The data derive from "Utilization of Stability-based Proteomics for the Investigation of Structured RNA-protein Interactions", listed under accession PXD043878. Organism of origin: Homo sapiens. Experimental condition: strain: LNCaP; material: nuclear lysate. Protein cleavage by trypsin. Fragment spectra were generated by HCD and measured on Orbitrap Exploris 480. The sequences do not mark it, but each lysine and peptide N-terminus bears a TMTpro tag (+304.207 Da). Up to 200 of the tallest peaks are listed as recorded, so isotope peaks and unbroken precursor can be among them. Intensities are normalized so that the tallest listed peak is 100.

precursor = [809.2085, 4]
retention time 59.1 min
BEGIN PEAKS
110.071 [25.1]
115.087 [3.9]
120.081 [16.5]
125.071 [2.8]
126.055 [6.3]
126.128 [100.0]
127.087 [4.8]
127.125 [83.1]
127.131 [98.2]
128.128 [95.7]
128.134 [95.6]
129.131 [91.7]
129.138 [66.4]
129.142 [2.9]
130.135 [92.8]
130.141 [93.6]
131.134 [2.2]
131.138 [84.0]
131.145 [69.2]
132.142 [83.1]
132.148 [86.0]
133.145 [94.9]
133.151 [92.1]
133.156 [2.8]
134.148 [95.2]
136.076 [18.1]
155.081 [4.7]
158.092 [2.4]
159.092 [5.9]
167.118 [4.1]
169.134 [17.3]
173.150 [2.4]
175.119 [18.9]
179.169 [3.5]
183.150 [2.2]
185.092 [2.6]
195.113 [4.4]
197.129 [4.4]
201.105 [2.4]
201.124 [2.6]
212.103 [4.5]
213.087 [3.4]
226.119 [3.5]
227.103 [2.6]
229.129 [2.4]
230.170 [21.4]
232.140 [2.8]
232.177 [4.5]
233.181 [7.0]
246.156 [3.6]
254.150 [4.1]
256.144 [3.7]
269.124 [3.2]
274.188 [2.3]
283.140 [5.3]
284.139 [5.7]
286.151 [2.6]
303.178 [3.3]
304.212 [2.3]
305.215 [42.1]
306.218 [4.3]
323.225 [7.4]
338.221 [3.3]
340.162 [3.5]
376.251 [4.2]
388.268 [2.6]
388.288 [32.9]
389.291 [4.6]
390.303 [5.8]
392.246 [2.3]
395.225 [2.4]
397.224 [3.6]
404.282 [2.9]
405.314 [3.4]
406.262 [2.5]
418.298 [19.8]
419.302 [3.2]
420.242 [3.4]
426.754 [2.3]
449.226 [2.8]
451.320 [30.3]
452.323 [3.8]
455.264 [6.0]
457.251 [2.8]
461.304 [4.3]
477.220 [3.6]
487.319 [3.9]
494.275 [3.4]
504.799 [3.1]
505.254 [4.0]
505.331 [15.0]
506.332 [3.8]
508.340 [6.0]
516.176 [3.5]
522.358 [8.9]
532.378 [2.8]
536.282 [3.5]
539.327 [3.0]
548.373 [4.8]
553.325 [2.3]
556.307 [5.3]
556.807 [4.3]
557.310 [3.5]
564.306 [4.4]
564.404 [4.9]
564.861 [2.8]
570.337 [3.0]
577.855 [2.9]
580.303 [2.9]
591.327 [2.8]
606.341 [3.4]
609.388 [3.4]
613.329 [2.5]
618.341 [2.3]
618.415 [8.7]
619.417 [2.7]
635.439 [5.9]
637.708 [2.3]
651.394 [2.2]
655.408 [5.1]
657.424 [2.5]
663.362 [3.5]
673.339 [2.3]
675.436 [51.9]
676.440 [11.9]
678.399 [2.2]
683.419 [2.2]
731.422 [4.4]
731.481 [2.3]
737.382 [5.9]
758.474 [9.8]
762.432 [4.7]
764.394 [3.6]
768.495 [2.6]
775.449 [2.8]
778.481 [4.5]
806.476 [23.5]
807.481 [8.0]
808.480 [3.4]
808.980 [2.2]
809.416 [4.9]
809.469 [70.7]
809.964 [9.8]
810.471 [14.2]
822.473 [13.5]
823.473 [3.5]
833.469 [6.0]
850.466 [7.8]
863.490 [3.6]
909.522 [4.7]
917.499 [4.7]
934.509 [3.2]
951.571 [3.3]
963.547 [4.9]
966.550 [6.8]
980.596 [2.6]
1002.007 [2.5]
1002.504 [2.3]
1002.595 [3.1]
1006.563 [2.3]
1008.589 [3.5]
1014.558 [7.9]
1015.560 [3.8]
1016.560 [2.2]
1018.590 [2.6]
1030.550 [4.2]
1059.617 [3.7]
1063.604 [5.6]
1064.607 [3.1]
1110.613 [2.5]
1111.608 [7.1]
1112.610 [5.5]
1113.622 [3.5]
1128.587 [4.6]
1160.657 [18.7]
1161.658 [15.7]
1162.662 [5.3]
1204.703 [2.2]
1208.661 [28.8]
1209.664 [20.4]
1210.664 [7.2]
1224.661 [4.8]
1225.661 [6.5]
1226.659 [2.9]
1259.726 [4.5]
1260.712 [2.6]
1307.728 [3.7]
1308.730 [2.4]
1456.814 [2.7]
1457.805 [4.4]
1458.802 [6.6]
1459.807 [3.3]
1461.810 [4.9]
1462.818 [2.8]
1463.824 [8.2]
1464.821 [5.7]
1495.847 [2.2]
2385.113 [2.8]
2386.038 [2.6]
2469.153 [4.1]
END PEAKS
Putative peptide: ISLGM[Oxidation]PVGPNAHKVPPPWLIAMQR (fairly confident, 90%); alternatively ISLGMPVGPNAH[Oxidation]KVPPPWLIAMQR (doubtful, 5%)
Localization is not certain.
Modifications: oxidation on M5
Chemical formula: C136[13C]14H243N35[15N]4O35S2
Monoisotopic mass: 3232.8226 Da
Intensity explained: 71%
Backbone bonds with an ion: 16 of 23
From protein: Splicing factor 3B subunit 2 (SF3B2, Q13435)
Location: 615-638
Protein's organism: Homo sapiens
Stretches of unproven order: P6-V7, G8-K13, A21-M22
Assignments, assuming the first: 175.119 [y(1)]; 303.178 [y(2)]; 505.254 [y(4)]; 618.341 [y(5)]; 731.422 [y(6)]; 917.499 [y(7)]; 1014.558 [y(8)]; 1111.608 [y(9)]; 556.307 [y(9)++]; 1208.661 [y(10)]; 1307.728 [y(11)]; 418.298 [b(1)]; 505.331 [b(2)]; 618.415 [b(3)]; 675.436 [b(4)]; 822.473 [b(5)]; 1018.590 [b(7)]; 158.092 [y(1)-NH3]; 286.151 [y(2)-NH3]; 487.319 [b(2)-H2O]; 657.424 [b(4)-H2O]; 758.474 [b(5)-CH4SO]; 390.303 [a(1)]; 254.150 [int(PVG)]; 269.124 [int(GPN)]; 283.140 [int(PNA)]; 340.162 [int(GPNA)]; 397.224 [int(PWL)]; 494.275 [int(PPWL)]; 536.282 [int(PVGPNA)]; 591.327 [int(PPPWL)]; 678.399 [int(PPWLIA)]; 951.571 [int(PNAHKV)]; 110.071 [imm(H)]; 159.092 [imm(W)]; 305.215 [tag ion]; 126.128 [tag reporter]; 127.125 [tag reporter]; 127.131 [tag reporter]; 128.128 [tag reporter]; 128.134 [tag reporter]; 129.131 [tag reporter]; 129.138 [tag reporter]; 129.142 [tag reporter]; 130.135 [tag reporter]; 130.141 [tag reporter]; 131.134 [tag reporter]; 131.138 [tag reporter]; 131.145 [tag reporter]; 132.142 [tag reporter]; 132.148 [tag reporter]; 133.145 [tag reporter]; 133.151 [tag reporter]; 133.156 [tag reporter]; 134.148 [tag reporter]; 306.218 [tag ion 13C]; 419.302 [b(1) 13C]; 506.332 [b(2) 13C]; 556.807 [y(9)++ 13C]; 557.310 [y(9)++ 13C2]; 619.417 [b(3) 13C]; 676.440 [b(4) 13C]; 823.473 [b(5) 13C]; 1015.560 [y(8) 13C]; 1016.560 [y(8) 13C2]; 1112.610 [y(9) 13C]; 1113.622 [y(9) 13C2]; 1209.664 [y(10) 13C]; 1210.664 [y(10) 13C2]; 1308.730 [y(11) 13C]